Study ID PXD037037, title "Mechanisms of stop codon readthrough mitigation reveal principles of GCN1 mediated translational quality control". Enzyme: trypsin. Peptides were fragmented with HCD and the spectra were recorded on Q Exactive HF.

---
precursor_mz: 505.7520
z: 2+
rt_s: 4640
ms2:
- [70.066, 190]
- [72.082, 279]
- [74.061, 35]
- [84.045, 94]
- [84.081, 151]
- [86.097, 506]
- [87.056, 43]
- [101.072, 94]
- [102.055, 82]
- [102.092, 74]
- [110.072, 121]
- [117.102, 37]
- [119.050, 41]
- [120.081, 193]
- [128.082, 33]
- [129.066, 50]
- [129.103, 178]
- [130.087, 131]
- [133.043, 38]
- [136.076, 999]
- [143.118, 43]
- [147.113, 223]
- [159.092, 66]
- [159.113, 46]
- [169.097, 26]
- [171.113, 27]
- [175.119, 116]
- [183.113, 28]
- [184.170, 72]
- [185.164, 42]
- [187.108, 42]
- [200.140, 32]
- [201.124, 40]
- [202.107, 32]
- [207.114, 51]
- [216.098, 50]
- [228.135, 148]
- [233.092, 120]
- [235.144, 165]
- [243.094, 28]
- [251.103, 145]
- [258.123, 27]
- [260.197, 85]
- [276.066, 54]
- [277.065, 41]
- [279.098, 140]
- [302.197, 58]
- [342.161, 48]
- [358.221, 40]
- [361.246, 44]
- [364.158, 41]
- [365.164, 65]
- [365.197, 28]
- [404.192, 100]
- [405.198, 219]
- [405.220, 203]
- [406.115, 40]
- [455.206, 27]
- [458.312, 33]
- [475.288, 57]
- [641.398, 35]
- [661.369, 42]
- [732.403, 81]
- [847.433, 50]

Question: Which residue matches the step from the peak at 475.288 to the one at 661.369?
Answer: Spacing 186.081 -> tryptophan (W), residue mass 186.079.

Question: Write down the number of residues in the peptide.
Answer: Residue count: 8.

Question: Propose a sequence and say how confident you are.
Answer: YDAWNTLK - near certain, 99%

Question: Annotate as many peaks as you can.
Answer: imm Y (136.076) | imm L/I (86.097) | y1 (147.113) | y1-H2O (129.103) | imm K-NH3 (84.081) | a2 (251.103) | b2 (279.098) | y1-NH3 (130.087) | y2 (260.197) | y6 (732.403) | imm W (159.092) | y4 (475.288) | y7 (847.433) | y3 (361.246) | imm N (87.056) | y5 (661.369) | imm T (74.061)

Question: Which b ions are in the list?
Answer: b2.

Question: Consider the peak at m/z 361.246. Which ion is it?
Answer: The ion y3 gives the peak at m/z 361.246; it corresponds to the last 3 residues (TLK), charge 1+.